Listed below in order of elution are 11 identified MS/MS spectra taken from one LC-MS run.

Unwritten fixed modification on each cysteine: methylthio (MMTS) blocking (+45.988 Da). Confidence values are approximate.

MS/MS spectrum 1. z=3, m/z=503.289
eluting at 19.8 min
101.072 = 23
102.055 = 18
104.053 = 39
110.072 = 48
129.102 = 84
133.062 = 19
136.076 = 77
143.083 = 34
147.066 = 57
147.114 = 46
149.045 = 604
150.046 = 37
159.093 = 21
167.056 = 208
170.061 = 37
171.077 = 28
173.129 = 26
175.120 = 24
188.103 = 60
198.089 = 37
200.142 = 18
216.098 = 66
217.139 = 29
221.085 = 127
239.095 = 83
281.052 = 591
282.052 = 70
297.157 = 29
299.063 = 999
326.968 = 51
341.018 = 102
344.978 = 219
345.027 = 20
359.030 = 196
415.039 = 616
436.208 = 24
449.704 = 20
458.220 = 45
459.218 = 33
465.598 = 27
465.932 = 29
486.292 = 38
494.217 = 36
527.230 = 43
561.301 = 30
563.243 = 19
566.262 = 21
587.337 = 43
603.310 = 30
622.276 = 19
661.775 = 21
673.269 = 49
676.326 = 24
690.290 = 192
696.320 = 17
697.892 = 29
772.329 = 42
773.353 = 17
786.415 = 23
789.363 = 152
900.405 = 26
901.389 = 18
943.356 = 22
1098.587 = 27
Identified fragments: 147.11 y1 +K; 486.29 y4 +PEI; 587.34 y5 +T; 1098.59 y10; 697.89 y13^2+ +PAK; 465.60 y13^3+; 129.10 y1-H2O; 102.06 E immonium; 465.93 y13^3+ isotope
Peptide call: LPAKPSNNVTPEIK 90%
Calculated mass: 1506.8406 Da; Backbone bonds with an ion: 5 of 13; Source protein: Oxysterol-binding protein homolog 2 (OSH2, Q12451)

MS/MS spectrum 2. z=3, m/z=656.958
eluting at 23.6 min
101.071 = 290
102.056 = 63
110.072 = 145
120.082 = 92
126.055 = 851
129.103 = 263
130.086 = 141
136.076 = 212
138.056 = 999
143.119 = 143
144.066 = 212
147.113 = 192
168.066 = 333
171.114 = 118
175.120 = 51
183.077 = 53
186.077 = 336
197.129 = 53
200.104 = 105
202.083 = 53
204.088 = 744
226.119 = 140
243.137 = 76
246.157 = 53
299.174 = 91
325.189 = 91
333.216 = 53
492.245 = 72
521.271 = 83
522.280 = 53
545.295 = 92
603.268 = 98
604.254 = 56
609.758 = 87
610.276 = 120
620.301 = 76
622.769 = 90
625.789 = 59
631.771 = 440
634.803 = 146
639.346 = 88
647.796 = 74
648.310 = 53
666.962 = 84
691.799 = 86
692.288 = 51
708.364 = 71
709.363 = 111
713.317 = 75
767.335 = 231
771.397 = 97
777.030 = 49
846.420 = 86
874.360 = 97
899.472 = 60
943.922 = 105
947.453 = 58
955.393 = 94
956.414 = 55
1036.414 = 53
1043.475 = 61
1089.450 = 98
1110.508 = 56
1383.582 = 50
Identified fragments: 147.11 y1 +K; 492.25 y5; 620.30 y6 +Q; 767.34 y7 +M(ox); 713.32 b6; 1089.45 b9 +FND; 129.10 y1-H2O; 130.09 y1-NH3; 603.27 y6-NH3; 226.12 b2-H2O; 956.41 b8-H2O; 101.07 Q immonium; 102.06 E immonium; 120.08 F immonium
Peptide call: KDPNEEFNDIM(ox)QSSGNK 90%
Calculated mass: 1967.8531 Da; Backbone bonds with an ion: 6 of 16; Source protein: Serine/threonine-protein phosphatase PP-Z1 (PPZ1, P26570)

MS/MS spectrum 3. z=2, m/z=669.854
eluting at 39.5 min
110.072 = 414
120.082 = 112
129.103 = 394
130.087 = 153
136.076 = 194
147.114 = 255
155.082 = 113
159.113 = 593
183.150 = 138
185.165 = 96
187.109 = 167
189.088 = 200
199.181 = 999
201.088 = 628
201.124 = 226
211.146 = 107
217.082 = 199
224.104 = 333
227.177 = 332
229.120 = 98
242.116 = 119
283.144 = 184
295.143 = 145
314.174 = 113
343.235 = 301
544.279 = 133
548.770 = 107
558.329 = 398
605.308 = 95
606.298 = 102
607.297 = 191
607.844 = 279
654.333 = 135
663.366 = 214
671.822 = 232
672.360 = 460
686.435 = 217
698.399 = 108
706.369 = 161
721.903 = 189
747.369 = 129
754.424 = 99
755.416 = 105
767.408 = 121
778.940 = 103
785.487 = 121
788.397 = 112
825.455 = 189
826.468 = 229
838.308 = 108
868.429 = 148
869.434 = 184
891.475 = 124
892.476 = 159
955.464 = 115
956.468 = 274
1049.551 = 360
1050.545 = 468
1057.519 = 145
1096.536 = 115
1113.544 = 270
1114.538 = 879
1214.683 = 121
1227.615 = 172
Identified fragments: 147.11 y1 +K; 343.24 y3 +PV; 605.31 y5 +M(ox)D; 227.18 b2 +IL; 129.10 y1-H2O; 130.09 y1-NH3; 199.18 a2; 136.08 Y immonium
Peptide call: ILGTSYVM(ox)DPVK 90%
Calculated mass: 1337.6901 Da; Backbone bonds with an ion: 4 of 11; Source protein: Probable 2-methylcitrate dehydratase (PDH1, Q12428)

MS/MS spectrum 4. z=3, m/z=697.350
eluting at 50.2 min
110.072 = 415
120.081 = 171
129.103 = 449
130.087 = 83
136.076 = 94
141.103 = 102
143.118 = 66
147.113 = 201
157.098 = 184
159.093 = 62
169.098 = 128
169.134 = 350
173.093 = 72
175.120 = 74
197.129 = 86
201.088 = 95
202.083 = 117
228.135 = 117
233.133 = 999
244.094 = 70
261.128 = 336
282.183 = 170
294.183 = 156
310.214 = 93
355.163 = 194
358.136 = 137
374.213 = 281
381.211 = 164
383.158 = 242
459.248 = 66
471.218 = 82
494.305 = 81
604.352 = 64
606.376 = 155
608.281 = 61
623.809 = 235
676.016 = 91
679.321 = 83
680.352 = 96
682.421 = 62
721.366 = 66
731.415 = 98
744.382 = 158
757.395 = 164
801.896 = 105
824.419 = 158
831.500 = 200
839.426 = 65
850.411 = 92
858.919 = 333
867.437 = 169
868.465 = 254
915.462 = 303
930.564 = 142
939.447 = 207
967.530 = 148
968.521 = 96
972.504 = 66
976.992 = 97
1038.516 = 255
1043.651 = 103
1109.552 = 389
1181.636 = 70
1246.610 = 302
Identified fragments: 147.11 y1 +K; 294.18 y2 +F; 381.21 y3 +S; 494.31 y4 +L; 824.42 y7 +SNE; 939.45 y8 +D; 1038.52 y9 +V; 1109.55 y10 +A; 1246.61 y11 +H; 623.81 y11^2+; 680.35 y12^2+ +I; 744.38 y14^2+ +GA; 801.90 y15^2+ +D; 858.92 y16^2+ +N; 915.46 y17^2+ +I; 261.13 b2 +M(ox)L; 374.21 b3 +I; 129.10 y1-H2O; 130.09 y1-NH3; 850.41 y16-NH3^2+; 197.13 b2-CH4SO; 310.21 b3-CH4SO; 233.13 a2; 676.02 prec-CH4SO^3+; 202.08 int(SN); 228.14 int(IN); 244.09 int(NE); 358.14 int(NDGA); 110.07 H immonium; 120.08 F immonium
Peptide call: M(ox)LINDGAIHAVDSNELSFK 90%
Calculated mass: 2089.0150 Da; Backbone bonds with an ion: 14 of 18; Source protein: Elongation factor G, mitochondrial (MEF1, P25039)

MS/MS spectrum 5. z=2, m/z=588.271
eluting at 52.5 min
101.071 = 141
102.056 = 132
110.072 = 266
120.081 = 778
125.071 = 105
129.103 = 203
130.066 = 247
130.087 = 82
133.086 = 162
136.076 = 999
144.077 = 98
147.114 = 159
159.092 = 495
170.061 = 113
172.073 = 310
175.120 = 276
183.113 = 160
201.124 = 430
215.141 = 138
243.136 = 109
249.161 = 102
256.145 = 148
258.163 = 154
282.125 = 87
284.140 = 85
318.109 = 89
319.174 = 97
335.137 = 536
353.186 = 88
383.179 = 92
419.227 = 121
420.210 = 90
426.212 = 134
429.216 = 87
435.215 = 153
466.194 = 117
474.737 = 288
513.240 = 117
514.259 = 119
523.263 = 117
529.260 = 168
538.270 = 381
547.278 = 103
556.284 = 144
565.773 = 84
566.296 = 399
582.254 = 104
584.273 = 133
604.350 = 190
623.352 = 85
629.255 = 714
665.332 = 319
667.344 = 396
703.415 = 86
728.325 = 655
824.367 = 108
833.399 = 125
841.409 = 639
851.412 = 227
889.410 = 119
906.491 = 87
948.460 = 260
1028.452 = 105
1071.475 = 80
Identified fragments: 175.12 y1 +R; 466.19 y4 +ACA; 629.26 y5 +Y; 728.33 y6 +V; 841.41 y7 +L; 172.07 b2 +NG; 335.14 b3 +Y; 318.11 b3-NH3; 144.08 a2; 136.08 Y immonium
Peptide call: NGYLVYACAR 99%
Calculated mass: 1174.5263 Da; Backbone bonds with an ion: 6 of 9; Source protein: NADPH-dependent 1-acyldihydroxyacetone phosphate reductase (AYR1, P40471)

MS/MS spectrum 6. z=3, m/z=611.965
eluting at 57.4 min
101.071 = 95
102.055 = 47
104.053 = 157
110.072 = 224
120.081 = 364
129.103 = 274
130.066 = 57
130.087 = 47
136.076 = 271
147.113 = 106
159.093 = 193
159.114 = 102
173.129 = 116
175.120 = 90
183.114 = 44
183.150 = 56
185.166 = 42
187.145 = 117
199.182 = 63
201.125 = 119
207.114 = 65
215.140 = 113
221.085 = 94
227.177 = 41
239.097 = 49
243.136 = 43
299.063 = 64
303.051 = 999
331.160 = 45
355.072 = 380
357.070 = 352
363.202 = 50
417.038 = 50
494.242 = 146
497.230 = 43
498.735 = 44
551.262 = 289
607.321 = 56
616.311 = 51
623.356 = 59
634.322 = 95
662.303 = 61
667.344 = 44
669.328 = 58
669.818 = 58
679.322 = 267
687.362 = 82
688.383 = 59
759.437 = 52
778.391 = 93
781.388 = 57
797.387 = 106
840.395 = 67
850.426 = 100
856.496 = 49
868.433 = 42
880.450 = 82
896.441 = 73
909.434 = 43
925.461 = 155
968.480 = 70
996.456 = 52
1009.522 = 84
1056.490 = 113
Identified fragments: 175.12 y1 +R; 363.20 y3 +ST; 551.26 y5 +GM; 679.32 y6 +Q; 778.39 y7 +V; 909.43 y8 +M; 494.24 b4; 607.32 b5 +I; 868.43 b7 +NF; 925.46 b8 +G; 1056.49 b9 +M; 662.30 y6-NH3; 331.16 y6-H2O^2+; 850.43 b7-H2O; 201.13 a2; 101.07 Q immonium; 104.05 M immonium; 110.07 H immonium; 120.08 F immonium
Peptide call: DLQHINFGMVQGMSTR 99%
Calculated mass: 1832.8662 Da; Backbone bonds with an ion: 9 of 15; Source protein: Arginine--tRNA ligase, mitochondrial (MSR1, P38714)

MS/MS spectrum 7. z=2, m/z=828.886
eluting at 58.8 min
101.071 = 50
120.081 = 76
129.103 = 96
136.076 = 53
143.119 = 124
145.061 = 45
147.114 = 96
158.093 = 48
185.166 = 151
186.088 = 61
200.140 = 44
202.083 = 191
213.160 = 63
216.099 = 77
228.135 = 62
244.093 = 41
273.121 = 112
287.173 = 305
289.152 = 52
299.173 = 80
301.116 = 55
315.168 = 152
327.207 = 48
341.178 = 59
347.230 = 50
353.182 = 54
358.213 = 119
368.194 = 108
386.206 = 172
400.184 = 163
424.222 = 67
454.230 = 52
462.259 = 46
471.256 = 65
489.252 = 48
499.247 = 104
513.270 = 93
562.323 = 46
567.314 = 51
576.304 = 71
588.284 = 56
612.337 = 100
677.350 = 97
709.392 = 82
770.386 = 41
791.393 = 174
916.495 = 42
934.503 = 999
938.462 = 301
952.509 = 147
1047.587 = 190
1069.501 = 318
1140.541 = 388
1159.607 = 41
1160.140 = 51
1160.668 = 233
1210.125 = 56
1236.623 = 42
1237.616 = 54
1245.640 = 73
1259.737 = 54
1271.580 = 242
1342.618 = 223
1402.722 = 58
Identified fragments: 147.11 y1 +K; 347.23 y3 +SI; 462.26 y4 +D; 576.30 y5 +N; 677.35 y6 +T; 791.39 y7 +N; 938.46 y8 +F; 1069.50 y9 +M; 1140.54 y10 +A; 1271.58 y11 +M; 1342.62 y12 +A; 145.06 b2 +SG; 202.08 b3 +G; 315.17 b4 +I; 386.21 b5 +A; 588.28 b7 +MA; 129.10 y1-H2O; 368.19 b5-H2O; 287.17 a4; 358.21 a5; 228.14 int(GGI); 299.17 int(GGIA); 120.08 F immonium
Peptide call: SGGIAMAMFNTNDSIK 99%
Calculated mass: 1655.7647 Da; Backbone bonds with an ion: 13 of 15; Source protein: Isocitrate dehydrogenase [NADP] (IDP3, P53982)

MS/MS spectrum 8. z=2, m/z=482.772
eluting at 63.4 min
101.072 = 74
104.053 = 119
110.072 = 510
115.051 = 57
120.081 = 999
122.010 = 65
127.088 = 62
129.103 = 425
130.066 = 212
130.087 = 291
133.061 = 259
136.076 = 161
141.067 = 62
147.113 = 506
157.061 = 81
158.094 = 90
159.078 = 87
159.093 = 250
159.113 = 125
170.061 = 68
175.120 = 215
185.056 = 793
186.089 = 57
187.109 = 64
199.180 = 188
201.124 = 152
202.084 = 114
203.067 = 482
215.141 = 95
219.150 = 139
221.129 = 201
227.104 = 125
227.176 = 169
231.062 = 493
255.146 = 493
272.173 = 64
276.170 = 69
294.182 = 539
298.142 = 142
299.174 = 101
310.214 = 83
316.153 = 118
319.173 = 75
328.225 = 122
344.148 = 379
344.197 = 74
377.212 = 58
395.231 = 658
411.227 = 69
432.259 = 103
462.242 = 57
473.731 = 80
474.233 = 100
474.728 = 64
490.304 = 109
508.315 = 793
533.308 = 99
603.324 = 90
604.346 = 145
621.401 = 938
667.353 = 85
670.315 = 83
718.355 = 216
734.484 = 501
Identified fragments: 147.11 y1 +K; 294.18 y2 +F; 395.23 y3 +T; 508.32 y4 +L; 621.40 y5 +L; 734.48 y6 +L; 231.06 b2 +DD; 344.15 b3 +L; 129.10 y1-H2O; 130.09 y1-NH3; 276.17 y2-H2O; 490.30 y4-H2O; 203.07 a2; 316.15 a3; 199.18 int(LL-CO); 215.14 int(LT); 227.18 int(LL); 310.21 int(LLT-H2O); 328.23 int(LLT); 120.08 F immonium
Peptide call: DDLLLTFK 99%
Calculated mass: 963.5277 Da; Backbone bonds with an ion: 6 of 7; Source protein: C-22 sterol desaturase ERG5 (ERG5, P54781)

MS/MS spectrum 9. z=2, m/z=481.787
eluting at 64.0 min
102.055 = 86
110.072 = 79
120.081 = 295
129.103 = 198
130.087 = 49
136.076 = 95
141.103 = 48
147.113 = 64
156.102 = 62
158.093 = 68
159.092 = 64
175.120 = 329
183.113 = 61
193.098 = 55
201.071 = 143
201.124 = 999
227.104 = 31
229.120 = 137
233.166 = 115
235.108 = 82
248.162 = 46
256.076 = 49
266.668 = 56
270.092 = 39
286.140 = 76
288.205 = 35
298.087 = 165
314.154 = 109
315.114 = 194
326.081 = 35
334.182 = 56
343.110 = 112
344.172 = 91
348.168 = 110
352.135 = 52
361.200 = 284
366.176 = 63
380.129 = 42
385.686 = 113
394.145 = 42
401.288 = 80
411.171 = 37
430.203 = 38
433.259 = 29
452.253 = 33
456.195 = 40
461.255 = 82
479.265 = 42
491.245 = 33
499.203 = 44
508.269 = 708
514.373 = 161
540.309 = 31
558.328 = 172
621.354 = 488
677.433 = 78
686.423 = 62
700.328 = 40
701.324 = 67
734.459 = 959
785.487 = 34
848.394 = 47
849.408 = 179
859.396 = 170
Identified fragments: 175.12 y1 +R; 288.21 y2 +L; 401.29 y3 +L; 514.37 y4 +I; 677.43 y5 +Y; 734.46 y6 +G; 229.12 b2 +DI; 286.14 b3 +G; 158.09 y1-NH3; 201.12 a2; 136.08 Y immonium
Peptide call: DIGYILLR 99%
Calculated mass: 961.5597 Da; Backbone bonds with an ion: 6 of 7; Source protein: Genetic interactor of prohibitins 3, mitochondrial (GEP3, Q08622)

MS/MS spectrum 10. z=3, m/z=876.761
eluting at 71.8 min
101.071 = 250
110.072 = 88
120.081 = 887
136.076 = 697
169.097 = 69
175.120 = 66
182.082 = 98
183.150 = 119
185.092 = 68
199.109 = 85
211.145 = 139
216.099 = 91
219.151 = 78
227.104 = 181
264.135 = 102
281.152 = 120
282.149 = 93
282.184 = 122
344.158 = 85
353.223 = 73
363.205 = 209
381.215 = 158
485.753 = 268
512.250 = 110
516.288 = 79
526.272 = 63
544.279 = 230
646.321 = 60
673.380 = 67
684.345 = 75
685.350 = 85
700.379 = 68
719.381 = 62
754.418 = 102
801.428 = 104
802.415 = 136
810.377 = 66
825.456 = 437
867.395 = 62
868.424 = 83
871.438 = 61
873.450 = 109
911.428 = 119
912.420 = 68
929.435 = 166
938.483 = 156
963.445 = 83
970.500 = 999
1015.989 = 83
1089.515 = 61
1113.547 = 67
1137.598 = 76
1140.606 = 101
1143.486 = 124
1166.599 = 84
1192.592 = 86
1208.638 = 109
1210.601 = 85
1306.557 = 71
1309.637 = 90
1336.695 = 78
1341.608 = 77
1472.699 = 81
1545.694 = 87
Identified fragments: 175.12 y1 +R; 802.42 y7; 873.45 y8 +A; 970.50 y9 +P; 485.75 y9^2+; 1140.61 y11 +GL; 684.35 b6; 1341.61 b12; 1545.69 b14 +FG; 1089.52 y20-NH3^2+; 282.18 int(LPA); 110.07 H immonium; 120.08 F immonium; 136.08 Y immonium
Peptide call: GYNVIHPMGWDAFGLPAENAAIER 90%
Calculated mass: 2627.2591 Da; Backbone bonds with an ion: 8 of 23; Source protein: Leucine--tRNA ligase, mitochondrial (NAM2, P11325)

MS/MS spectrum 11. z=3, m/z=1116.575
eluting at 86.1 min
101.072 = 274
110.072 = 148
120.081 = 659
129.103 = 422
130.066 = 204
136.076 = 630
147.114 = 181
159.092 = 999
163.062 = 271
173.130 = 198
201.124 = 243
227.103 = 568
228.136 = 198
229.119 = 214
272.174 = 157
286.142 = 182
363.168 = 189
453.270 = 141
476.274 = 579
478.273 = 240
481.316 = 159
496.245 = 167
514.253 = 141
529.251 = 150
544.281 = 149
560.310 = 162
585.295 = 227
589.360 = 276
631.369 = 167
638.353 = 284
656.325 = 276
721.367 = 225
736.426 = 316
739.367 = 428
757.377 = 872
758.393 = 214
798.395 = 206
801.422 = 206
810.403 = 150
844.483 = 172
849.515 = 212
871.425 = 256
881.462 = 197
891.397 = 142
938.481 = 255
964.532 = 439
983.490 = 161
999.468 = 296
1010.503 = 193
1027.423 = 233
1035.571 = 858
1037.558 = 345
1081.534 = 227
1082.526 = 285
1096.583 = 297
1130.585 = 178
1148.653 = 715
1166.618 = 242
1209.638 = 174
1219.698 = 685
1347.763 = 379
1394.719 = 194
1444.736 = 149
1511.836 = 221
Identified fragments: 147.11 y1 +K; 476.27 y4 +TVE; 589.36 y5 +I; 736.43 y6 +F; 849.52 y7 +I; 964.53 y8 +D; 1035.57 y9 +A; 1148.65 y10 +I; 1219.70 y11 +A; 1347.76 y12 +Q; 229.12 b2 +EV; 514.25 b5 +LGD; 585.30 b6 +A; 656.33 b7 +A; 757.38 b8 +T; 1209.64 b12; 1394.72 b14 +NA; 129.10 y1-H2O; 130.07 y2-NH3^2+; 496.25 b5-H2O; 739.37 b8-H2O; 201.12 a2; 227.10 int(PE); 228.14 int(IN); 286.14 int(LGD); 363.17 int(AYQ); 453.27 int(PEII); 638.35 int(PEIINA); 101.07 Q immonium; 120.08 F immonium; 136.08 Y immonium; 159.09 W immonium
Peptide call: EVLGDAATPEIINAWGEAYQAIADIFITVEK 99%
Calculated mass: 3346.6973 Da; Backbone bonds with an ion: 17 of 30; Source protein: Flavohemoprotein (YHB1, P39676)

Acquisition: Material from Saccharomyces cerevisiae was analysed. The digestion used trypsin.